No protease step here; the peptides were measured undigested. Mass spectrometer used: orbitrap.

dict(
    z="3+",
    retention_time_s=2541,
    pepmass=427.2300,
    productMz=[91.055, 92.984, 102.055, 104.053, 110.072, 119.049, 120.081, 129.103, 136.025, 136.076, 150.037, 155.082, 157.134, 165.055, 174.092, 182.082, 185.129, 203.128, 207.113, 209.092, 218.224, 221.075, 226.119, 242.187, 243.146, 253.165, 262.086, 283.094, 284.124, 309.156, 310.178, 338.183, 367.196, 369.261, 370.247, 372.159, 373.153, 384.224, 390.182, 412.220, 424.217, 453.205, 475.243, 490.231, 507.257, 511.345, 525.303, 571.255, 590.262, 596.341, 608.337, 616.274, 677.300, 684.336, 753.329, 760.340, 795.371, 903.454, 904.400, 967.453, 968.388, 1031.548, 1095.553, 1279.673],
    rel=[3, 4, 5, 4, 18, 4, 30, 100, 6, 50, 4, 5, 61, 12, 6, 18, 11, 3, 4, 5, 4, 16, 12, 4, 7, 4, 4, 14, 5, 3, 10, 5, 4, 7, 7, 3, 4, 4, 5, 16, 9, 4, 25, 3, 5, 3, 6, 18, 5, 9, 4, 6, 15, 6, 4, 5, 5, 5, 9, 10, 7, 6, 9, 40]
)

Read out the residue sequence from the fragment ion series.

A precursor at m/z 427.2300 with charge 3+ means a neutral mass of 1278.668 Da.

In the y series, reading runs from the C-terminus and begins at water plus a proton (19.018):
y1 182.082: +163.064 = Y
y2 310.178: +128.096 = K
y3 424.217: +114.039 = N
y4 571.255: +147.038 = M(+15.99)
y5 684.336: +113.081 = L/I
y ion 967.453: +283.117 = a gap that fits P + W (order open)
y ion 1095.553: +128.100 = K
MH+ minus the last y ion: 184.12 = a gap that fits A + L/I (order open)

The b ladder begins at 1.007 (a proton) and is read from the N-terminus:
b2 185.129: +184.122 = a gap that fits A + L/I (order open)
b4 370.247: +185.118 = a gap that fits G + K (order open)
b6 596.341: +226.094 = a gap that fits E + P (order open)

Across the two ladders, b 370.247 to the complement of y 967.453: 57.02 = G

The steps fix (184.122 Da)KG(226.094 Da)LM[Oxidation]NKY, where a mass stands for residues that they leave open. Each L may be isoleucine.

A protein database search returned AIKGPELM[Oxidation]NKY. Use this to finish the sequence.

The gap of 184.122 is AI, calculated 184.121.
The gap of 226.094 is PE, calculated 226.095.
Peptide mass: 1278.664 Da (calculated).

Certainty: almost certain, 99%
Annotation: 102.055 is imm E, 104.053 is imm M, 136.076 is imm Y, 157.134 is a2, 182.082 is y1, 185.129 is b2, 284.124 is int. GPE, 310.178 is y2, 370.247 is b4, 390.182 is int. M[Oxidation]NK, 412.220 is int. KGPE, 424.217 is y3, 507.257 is y4-CH4SO, 571.255 is y4, 596.341 is b6, 684.336 is y5, 795.371 is y6-H2O, 903.454 is y8-CH4SO, 967.453 is y8, 1031.548 is y9-CH4SO, 1095.553 is y9, 1279.673 is precursor